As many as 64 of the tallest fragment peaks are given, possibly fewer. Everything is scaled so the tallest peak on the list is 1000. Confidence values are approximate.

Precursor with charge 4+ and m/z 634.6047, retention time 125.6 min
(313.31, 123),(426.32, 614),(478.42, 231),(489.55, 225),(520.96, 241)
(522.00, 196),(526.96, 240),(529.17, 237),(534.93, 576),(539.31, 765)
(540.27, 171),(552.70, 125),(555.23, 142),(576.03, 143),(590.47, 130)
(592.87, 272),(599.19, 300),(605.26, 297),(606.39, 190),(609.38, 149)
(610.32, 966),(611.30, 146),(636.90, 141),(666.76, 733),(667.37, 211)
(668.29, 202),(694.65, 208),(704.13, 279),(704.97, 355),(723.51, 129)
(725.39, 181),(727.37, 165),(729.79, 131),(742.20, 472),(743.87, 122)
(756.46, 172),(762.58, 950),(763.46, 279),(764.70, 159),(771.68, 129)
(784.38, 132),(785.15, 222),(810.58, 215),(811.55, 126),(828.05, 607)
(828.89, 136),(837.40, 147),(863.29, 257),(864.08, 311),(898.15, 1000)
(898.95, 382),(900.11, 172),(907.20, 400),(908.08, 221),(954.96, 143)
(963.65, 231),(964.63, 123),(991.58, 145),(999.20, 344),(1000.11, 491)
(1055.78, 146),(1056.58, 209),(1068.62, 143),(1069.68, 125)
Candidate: IGLIHGHQVIPWGDMASLALLQR[+10.0083], 0.99
PTMs: a heavy SILAC label on R23
Elemental formula: C109[13C]6H185N29[15N]4O29S
Calculated mass: 2534.3819 Da
Precursor mass error: +3.1 ppm
Intensity explained: 47%
Cleavages seen: 12 of 22
Protein: Vacuolar protein sorting-associated protein 29 (VPS29, Q9UBQ0)
Protein positions: 82-104
Observed mass: 2534.390 Da
Order taken from the database: I1-V9, P11-W12, Q22-R23
Annotated peaks:
ion	m/z
y2	313.31
y3	426.32
y4	539.31
y5	610.32
y6	723.51
y7	810.58
y11²⁺	592.87
b9²⁺	478.42
b10	1068.62
b10²⁺	534.93
b13²⁺	704.97
b14²⁺	762.58
b15²⁺	828.05
b17²⁺	907.20
b18²⁺	963.65
b19²⁺	999.20
b20²⁺	1055.78
b17-H2O²⁺	898.15
y4+i	540.27
y5+i	611.30
y7+i	811.55

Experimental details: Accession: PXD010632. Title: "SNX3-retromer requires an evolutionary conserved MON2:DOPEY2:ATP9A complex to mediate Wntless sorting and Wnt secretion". The sample is from Homo sapiens. enzyme=trypsin. Recorded with CID fragmentation (instrument: LTQ Orbitrap Velos). MS2 resolution: low (0.5 m/z tolerance).